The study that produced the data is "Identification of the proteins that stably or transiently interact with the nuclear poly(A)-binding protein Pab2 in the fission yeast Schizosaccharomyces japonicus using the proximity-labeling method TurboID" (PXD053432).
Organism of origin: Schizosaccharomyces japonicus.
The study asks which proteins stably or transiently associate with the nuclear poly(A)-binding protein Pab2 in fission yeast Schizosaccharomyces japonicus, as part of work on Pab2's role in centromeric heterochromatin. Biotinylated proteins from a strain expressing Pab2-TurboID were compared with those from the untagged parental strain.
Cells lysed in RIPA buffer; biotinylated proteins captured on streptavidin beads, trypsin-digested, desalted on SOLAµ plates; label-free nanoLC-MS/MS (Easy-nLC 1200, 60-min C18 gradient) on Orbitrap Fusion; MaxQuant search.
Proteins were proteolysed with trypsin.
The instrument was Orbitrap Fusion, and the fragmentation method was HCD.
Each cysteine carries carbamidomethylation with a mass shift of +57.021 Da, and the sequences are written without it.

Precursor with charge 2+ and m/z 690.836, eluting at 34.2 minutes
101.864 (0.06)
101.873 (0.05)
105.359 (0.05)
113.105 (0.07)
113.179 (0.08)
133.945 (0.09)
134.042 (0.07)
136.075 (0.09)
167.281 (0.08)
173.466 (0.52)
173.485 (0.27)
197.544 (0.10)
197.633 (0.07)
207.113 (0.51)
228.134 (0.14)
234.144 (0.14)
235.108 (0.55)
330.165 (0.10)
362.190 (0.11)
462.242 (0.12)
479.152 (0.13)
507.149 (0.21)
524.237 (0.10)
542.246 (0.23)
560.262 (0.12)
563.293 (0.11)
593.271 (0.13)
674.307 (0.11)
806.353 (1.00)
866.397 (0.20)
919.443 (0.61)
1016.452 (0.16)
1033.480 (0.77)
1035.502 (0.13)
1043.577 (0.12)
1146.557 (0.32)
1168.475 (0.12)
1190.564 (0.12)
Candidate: AYLNIDENDVSK [90%]
PTMs: none | Molecular formula: C59H93N15O23 | Theoretical neutral mass: 1379.6569 Da | Intensity explained: 57% | Bonds covered: 5 of 11 | From protein: Isoleucine--tRNA ligase, cytoplasmic (irs1, B6K4I4) | Residues: 782-793 | Measured neutral mass: 1379.657 Da
Peak labels:
| m/z | ion |
|---|---|
| 234.144 | y2 +SK |
| 806.353 | y7 |
| 919.443 | y8 +I |
| 1033.480 | y9 +N |
| 1146.557 | y10 +L |
| 235.108 | b2 +AY |
| 462.242 | b4 +LN |
| 674.307 | y6-NH3 |
| 1016.452 | y9-NH3 |
| 207.113 | a2 |
| 228.134 | int(LN) |
| 136.075 | imm(Y) |